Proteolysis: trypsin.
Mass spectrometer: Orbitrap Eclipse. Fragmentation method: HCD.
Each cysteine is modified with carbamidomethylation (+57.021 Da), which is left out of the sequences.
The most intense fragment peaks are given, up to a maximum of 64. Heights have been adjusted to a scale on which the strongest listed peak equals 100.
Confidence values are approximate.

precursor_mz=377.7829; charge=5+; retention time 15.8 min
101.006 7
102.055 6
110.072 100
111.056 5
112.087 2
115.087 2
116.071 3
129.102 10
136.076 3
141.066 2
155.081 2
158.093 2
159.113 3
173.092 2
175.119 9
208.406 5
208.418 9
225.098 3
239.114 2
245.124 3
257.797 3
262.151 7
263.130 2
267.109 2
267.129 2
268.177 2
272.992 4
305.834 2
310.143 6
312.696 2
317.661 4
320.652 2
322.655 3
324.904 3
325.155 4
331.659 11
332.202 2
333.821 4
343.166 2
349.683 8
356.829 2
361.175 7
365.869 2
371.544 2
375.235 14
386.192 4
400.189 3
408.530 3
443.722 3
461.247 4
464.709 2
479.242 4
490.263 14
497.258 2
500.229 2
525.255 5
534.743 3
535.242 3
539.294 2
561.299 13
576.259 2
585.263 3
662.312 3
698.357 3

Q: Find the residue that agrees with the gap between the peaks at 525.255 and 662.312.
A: A gap of 137.057 fits histidine (H), residue mass 137.059.

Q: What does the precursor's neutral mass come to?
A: 1883.878 Da; that is (m/z − 1.00728) times 5.

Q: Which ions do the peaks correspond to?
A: immonium E 102.055, immonium H 110.072, immonium R-NH3 112.087, y1-NH3 158.093, y1 175.119, b2 225.098, int. TH 239.114, y2-NH3 245.124, y2 262.151, b5²⁺ 263.130, int. HE 267.109, b7³⁺ 267.129, b8³⁺ 310.143, b6-H2O²⁺ 322.655, b6²⁺ 331.659, b9³⁺ 333.821, y6²⁺ 349.683, y3 375.235, b7²⁺ 400.189, y11³⁺ 408.530, y8²⁺ 443.722, b8²⁺ 464.709, y9²⁺ 479.242, y4 490.263, a5 497.258, b9²⁺ 500.229, b5 525.255, b10-H2O²⁺ 534.743, b10-H2O²⁺ M+1 535.242, y5 561.299, b11-H2O²⁺ 585.263, b6 662.312, y6 698.357

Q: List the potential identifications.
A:
1) HSGSRHHEASTHADISR, confident, 99%

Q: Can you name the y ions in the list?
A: y1, y2, y3, y4, y5, y6, y8, y9 and y11.

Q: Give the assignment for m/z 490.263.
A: m/z 490.263 is y4: the last 4 residues (DISR), charge 1+.

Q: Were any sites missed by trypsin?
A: Number missed: 1, directly after R5.